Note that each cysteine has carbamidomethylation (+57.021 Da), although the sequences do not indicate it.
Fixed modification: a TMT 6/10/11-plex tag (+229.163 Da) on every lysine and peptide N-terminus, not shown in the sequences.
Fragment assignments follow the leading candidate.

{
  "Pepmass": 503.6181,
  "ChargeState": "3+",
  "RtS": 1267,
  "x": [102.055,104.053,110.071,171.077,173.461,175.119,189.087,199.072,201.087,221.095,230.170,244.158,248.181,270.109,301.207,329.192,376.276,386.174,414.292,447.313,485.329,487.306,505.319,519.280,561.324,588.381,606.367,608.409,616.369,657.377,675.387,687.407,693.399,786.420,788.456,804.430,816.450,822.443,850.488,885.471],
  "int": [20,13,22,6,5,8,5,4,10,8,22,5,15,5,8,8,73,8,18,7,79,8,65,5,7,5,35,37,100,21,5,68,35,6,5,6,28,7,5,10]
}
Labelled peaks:
| m/z | ion |
|---|---|
| 376.276 | y_1 +K |
| 505.319 | y_2 +E |
| 606.367 | y_3 +T |
| 693.399 | y_4 +S |
| 822.443 | y_5 +E |
| 301.207 | b_1 +A |
| 414.292 | b_2 +L |
| 485.329 | b_3 +A |
| 616.369 | b_4 +M |
| 687.407 | b_5 +A |
| 816.450 | b_6 +E |
| 487.306 | y_2-H2O |
| 244.158 | y_2-H2O 2+ |
| 675.387 | y_4-H2O |
| 804.430 | y_5-H2O |
| 885.471 | b_7-H2O |
| 788.456 | a_6 |
| 171.077 | internal-ST-H2O |
| 189.087 | internal-ST |
| 201.087 | internal-AE |
| 102.055 | imm E |
| 104.053 | imm M |
| 230.170 | tag ion |
Likeliest peptide: ALAMAESTEK (high, 99%)
PTMs: only the fixed ones
Theoretical neutral mass: 1507.8322 Da
Bond coverage: 9 of 9
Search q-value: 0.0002
Protein match: E3 ubiquitin-protein ligase HUWE1 (HUWE1, Q7Z6Z7)
Residues: 2163-2172
Protein's organism: Homo sapiens
Order not fixed by the main ion series: none

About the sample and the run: Source organism: Homo sapiens. Sample details: material: sperm from semen; clinical group: normal. Cleaved with trypsin. Fragmentation by HCD; spectra measured on Orbitrap Fusion.